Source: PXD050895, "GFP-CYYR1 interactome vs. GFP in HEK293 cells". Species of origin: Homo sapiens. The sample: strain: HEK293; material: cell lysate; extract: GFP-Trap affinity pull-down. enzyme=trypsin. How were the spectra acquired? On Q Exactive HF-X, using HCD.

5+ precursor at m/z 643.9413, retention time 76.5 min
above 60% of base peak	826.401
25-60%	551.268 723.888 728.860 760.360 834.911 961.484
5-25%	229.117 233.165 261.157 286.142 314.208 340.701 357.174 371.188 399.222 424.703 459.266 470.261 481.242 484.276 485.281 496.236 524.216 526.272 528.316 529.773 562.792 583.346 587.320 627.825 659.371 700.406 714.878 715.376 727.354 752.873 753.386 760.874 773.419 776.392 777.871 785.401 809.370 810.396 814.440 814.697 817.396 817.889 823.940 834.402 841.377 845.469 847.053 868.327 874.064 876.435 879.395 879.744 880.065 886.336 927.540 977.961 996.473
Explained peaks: 459.266 (y4); 587.320 (y5); 700.406 (y6); 814.440 (y7); 927.540 (y8); 528.316 (y9++); 659.371 (y11++); 723.888 (y12++); 773.419 (y13++); 823.940 (y14++); 424.703 (b8++); 961.484 (b9); 481.242 (b9++); 529.773 (b10++); 627.825 (b12++); 728.860 (b14++); 785.401 (b15++); 399.222 (y7-NH3++); 714.878 (y12-H2O++); 715.376 (y12-NH3++); 776.392 (b15-H2O++); 314.208 (internal-LTV); 496.236 (internal-PPVSD)
Best match: APRGEEAHLPPVSDLTVEFDKLNLQNIGR
Assignment confidence: 99%
Competing matches: none found
Theoretical neutral mass: 3214.6735 Da
Intensity explained: 37%
Bond coverage: 15 of 28
Protein match: Ankyrin repeat and LEM domain-containing protein 2 (ANKLE2, Q86XL3)
Species: Homo sapiens
Likely interfering peptide: AIVDALPPPCESACTVPTDVDKWFHHQKN, charge 5, m/z 644.51; its peaks: 261.157 (y2); 470.261 (b5); 526.272 (y4); 583.346 (b6); 810.396 (y6); 996.473 (y7)